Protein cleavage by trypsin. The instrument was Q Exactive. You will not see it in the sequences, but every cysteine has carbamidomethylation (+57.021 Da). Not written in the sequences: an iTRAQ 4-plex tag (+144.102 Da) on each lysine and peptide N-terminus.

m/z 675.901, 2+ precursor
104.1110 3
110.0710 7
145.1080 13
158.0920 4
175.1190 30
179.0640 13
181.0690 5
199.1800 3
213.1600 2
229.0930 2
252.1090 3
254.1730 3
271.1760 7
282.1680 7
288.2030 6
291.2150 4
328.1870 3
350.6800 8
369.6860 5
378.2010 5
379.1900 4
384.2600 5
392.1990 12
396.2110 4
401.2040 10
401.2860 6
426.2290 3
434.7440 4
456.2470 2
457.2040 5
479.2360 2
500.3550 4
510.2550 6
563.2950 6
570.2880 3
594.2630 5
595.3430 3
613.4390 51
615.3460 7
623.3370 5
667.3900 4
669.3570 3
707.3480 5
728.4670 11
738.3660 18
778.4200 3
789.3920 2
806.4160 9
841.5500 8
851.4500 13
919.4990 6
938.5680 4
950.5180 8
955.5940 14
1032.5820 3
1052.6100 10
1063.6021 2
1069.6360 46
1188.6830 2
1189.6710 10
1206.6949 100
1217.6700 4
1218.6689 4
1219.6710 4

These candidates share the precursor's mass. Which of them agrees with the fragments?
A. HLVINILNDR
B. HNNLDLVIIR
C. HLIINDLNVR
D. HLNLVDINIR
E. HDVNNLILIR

Candidate B: HNNLDLVIIR. How many b and y ions match? 3 for A, 19 for B, 3 for C, 5 for D and 7 for E.

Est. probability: 99%
Peak annotations: immonium H (110.07), cleaved tag (145.11), y1-NH3 (158.09), y1 (175.12), int(LV) (213.16), int(NN) (229.09), a1 (254.17), y2-NH3 (271.18), b1 (282.17), y2 (288.20), int(DLV) (328.19), b5^2 (369.69), b2-H2O (378.20), y3-NH3 (384.26), b2 (396.21), y3 (401.29), b6^2 (426.23), int(NLDL) (456.25), int(NNLD) (457.20), y4 (500.36), b3 (510.26), a4 (595.34), y5 (613.44), b4 (623.34), prec-NH3^2 (667.39), y6 (728.47), b5 (738.37), y7 (841.55), b6 (851.45), y8-NH3 (938.57), b7 (950.52), y8 (955.59), y9-NH3 (1052.61), b8 (1063.60), y9 (1069.64)